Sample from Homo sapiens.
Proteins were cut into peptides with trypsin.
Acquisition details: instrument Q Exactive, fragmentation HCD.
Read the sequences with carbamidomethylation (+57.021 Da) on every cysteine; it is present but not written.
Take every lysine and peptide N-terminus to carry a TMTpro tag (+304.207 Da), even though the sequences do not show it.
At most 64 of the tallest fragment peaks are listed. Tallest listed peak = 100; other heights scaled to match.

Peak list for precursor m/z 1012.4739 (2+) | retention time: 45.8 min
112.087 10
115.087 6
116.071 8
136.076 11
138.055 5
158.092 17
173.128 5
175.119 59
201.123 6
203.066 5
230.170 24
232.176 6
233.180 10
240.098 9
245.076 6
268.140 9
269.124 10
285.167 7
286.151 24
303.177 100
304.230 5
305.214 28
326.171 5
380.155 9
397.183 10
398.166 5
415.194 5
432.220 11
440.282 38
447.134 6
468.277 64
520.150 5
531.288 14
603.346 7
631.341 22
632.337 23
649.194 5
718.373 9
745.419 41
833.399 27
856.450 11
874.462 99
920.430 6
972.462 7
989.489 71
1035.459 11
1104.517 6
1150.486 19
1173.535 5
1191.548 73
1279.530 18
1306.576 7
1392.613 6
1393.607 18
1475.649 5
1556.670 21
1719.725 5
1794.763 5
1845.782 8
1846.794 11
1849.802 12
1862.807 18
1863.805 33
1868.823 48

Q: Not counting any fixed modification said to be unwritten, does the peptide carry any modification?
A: No, there is none to report.

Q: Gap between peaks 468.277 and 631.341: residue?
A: Gap: 163.064 | Match: tyrosine (Y) | Residue mass: 163.063

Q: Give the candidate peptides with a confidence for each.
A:
1. YYSDSDDELTVEQR (prob. 0.99)

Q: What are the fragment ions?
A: 303.18 [y2], 874.46 [y7], 1191.55 [y10], 989.49 [y8], 468.28 [b1], 175.12 [y1], 745.42 [y6], 440.28 [a1], 305.21 [whole tag], 833.40 [b4], 286.15 [y2-NH3], 632.34 [y5], 631.34 [b2], 1556.67 [y13], 1150.49 [b7], 1279.53 [b8], 1393.61 [y12], 158.09 [y1-NH3], 531.29 [y4], 1035.46 [b6], 432.22 [y3], 856.45 [y7-H2O], 136.08 [immonium Y], 112.09 [immonium R-NH3], 718.37 [b3], 1306.58 [y11], 285.17 [y2-H2O], 603.35 [a2], 972.46 [y8-NH3], 201.12 [int. TV], 245.08 [int. DE], 1392.61 [b9], 920.43 [b5], 447.13 [int. SDDE], 1104.52 [y9], 1475.65 [b10-H2O], 173.13 [int. TV-CO], 1173.54 [y10-H2O], 415.19 [y3-NH3], 203.07 [int. SD]

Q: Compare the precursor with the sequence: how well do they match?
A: The theoretical value, m/z 1012.4744, yields a relative error of -0.5 ppm.

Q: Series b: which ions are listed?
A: b1, b2, b3, b4, b5, b6, b7, b8 and b9.

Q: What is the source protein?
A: Biorientation of chromosomes in cell division protein 1-like 1 (BOD1L1, Q8NFC6), residues 480 to 493.

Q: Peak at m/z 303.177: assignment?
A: The peak at m/z 303.177 is assigned to y2, which represents the last 2 residues (QR), charge 1+.